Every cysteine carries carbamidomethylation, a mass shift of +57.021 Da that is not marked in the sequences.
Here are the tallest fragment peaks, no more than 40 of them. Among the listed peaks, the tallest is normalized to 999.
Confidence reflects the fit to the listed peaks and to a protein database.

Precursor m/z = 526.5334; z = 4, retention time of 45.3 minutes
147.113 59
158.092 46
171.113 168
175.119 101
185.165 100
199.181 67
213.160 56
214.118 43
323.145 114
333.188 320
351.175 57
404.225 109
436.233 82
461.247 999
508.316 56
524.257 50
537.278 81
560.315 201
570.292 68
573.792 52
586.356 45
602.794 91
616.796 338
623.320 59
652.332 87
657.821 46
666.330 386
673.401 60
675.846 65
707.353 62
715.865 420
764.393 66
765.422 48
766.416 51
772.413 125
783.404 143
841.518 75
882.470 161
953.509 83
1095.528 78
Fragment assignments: 175.119 -> y(1) | 333.188 -> y(3) | 404.225 -> y(4) | 461.247 -> y(5) | 560.315 -> y(6) | 673.401 -> y(7) | 323.145 -> b(3) | 436.233 -> b(4) | 537.278 -> b(5) | 1095.528 -> b(10) | 616.796 -> b(11) 2+ | 666.330 -> b(12) 2+ | 715.865 -> b(13) 2+ | 772.413 -> b(14) 2+ | 882.470 -> y(17)-NH3 2+ | 657.821 -> b(12)-NH3 2+ | 707.353 -> b(13)-NH3 2+ | 158.092 -> a(2) | 185.165 -> internal VL-CO | 213.160 -> internal VL | 214.118 -> internal VN | 351.175 -> internal VNH
First choice: NAHLTMDVVNHVVLVGAGTR (prob. 0.99)
Molecular formula: C90H151N29O27S; Calculated mass: 2102.1055 Da; Share of listed intensity explained: 75%; Bonds covered: 12 of 19; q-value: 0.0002; Neutral mass: 2102.104 Da; Residues whose order the peaks leave open: N1-H3, M6-N10, G18-T19

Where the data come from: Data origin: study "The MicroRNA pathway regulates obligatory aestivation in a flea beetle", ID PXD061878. The biological source of the sample is Psylliodes chrysocephalus. Sample conditions: material: whole body, adult females (pool of 4). Digestion enzyme: trypsin. Tandem mass spectra were obtained on Q Exactive by means of HCD fragmentation.